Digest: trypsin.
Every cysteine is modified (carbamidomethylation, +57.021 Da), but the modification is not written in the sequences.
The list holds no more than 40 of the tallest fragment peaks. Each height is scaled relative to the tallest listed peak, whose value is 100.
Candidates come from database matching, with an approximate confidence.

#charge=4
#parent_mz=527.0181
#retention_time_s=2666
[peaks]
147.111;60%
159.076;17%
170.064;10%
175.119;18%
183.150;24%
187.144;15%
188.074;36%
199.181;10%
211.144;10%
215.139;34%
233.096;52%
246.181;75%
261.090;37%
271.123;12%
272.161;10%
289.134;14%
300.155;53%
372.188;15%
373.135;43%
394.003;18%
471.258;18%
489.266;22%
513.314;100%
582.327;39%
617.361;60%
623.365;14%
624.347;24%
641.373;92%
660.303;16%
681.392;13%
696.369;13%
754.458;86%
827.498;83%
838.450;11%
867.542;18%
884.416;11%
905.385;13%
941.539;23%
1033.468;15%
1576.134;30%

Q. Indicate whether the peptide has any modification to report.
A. No reportable modification.

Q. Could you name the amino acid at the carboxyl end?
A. Lysine, written K.

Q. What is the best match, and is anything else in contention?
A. MEICKEELMNPIKQDVK (0.99)

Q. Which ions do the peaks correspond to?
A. y1 = 147.11 | a2 = 233.10 | y2 = 246.18 | b2 = 261.09 | int. KQD = 372.19 | y4-H2O = 471.26 | y4 = 489.27 | int. PIKQD = 582.33 | y5 = 617.36 | int. PIKQDV = 681.39 | y7 = 827.50 | y8 = 941.54 | b8 = 1033.47

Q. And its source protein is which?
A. Inorganic pyrophosphatase (A0A3Q0KVG2), residues 75 to 91.

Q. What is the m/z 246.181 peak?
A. m/z 246.181 corresponds to y2, i.e. the last 2 residues (VK), charge 1+.